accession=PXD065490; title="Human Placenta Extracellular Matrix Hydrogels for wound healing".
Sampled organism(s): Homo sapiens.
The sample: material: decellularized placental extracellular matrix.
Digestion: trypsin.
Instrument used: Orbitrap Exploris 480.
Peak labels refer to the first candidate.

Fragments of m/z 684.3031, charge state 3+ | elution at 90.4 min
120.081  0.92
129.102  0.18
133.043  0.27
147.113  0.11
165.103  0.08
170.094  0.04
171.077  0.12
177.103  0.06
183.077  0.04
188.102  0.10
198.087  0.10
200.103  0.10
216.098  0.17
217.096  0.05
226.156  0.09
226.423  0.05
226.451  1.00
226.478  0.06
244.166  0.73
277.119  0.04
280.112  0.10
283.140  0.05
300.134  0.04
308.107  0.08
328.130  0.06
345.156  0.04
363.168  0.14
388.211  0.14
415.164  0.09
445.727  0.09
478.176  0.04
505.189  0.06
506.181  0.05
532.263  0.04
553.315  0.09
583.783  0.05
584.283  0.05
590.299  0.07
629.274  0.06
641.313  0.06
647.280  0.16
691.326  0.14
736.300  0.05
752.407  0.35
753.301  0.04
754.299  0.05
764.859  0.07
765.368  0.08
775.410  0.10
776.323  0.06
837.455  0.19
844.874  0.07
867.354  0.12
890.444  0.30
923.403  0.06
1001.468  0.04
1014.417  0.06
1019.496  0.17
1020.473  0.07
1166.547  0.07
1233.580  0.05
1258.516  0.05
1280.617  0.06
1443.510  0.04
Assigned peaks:
y1: 147.113
y2: 244.166
y5: 590.299
y7: 775.410
y7^2: 388.211
y8: 890.444
y8^2: 445.727
y9: 1019.496
y10: 1166.547
y10^2: 583.783
y11: 1280.617
y12^2: 691.326
y13^2: 764.859
y14^2: 844.874
b2: 216.098
b3: 363.168
y1-H2O: 129.102
y2-H2O: 226.156
y9-H2O: 1001.468
b2-H2O: 198.087
b3-H2O: 345.156
b4-H2O: 505.189
b6-H2O: 753.301
b6-NH3: 754.299
b7-H2O: 867.354
b8-H2O: 1014.417
a2: 188.102
internal FE: 277.119
internal FC[Carbamidomethyl]-CO: 280.112
internal FC[Carbamidomethyl]: 308.107
immonium F: 120.081
immonium C(cam): 133.043
y10^2 iso1: 584.283
Top hit: QSFC[Carbamidomethyl]FTNFEN[Deamidated]GKC[Carbamidomethyl]SVPK [secure, 99%]
Modifications: carbamidomethylation on C4, deamidation on N10 and carbamidomethylation on C13 | Chemical formula: C89H131N23O29S2 | Theoretical neutral mass: 2049.8924 Da | Cleavages seen: 12 of 16 | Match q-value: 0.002 | Organism: Homo sapiens